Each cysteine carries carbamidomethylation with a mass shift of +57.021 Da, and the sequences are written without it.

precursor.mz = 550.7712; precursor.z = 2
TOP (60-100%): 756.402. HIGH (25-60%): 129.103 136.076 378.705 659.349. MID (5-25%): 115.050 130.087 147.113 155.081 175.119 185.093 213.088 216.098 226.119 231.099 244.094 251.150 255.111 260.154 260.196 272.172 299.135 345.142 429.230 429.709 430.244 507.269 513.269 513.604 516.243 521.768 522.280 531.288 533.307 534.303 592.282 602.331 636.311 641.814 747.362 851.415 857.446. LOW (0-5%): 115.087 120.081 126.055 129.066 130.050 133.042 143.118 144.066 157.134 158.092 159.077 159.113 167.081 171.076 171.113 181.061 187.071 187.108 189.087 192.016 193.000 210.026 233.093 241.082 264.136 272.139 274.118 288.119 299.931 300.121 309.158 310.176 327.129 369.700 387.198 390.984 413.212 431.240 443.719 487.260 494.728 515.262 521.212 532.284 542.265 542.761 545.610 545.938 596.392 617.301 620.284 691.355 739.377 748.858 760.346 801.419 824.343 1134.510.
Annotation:
* 175.119 = y1 +R
* 430.244 = y4 +PSA
* 531.288 = y5 +T
* 602.331 = y6 +A
* 659.349 = y7 +G
* 756.402 = y8 +P
* 378.705 = y8^2
* 857.446 = y9 +T
* 429.230 = y9^2
* 115.050 = b2 +GG
* 244.094 = b3 +E
* 345.142 = b4 +T
* 158.092 = y1-NH3
* 413.212 = y4-NH3
* 739.377 = y8-NH3
* 369.700 = y8-H2O^2
* 327.129 = b4-H2O
* 216.098 = a3
* 542.265 = prec-NH3^2
* 129.066 = internal-GA
* 155.081 = internal-PG
* 159.077 = internal-SA
* 167.081 = internal-PS-H2O
* 185.093 = internal-PS
* 187.071 = internal-GE
* 213.088 = internal-ET-H2O
* 226.119 = internal-PGA
* 231.099 = internal-ET
* 288.119 = internal-GET
Proposed sequence: GGETPGATPSAR
Probability correct: 0.99
Could also be: none in contention
Mods: none
Elemental formula: C44H73N15O18
Calculated mass: 1099.5258 Da
Precursor error: +1.9 ppm
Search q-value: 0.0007
From protein: TOG domain-containing protein (101738436, A0A8R1WG63)
Species: Bombyx mori

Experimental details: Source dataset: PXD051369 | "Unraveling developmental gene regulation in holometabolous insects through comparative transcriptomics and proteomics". The sample was obtained from Bombyx mori. Sample conditions: material: whole animal; time: pupa, day 3 post-pupation; stage: pupa. The peptides result from digestion with trypsin. Instrument used: Orbitrap Exploris 480. Fragmentation used: HCD.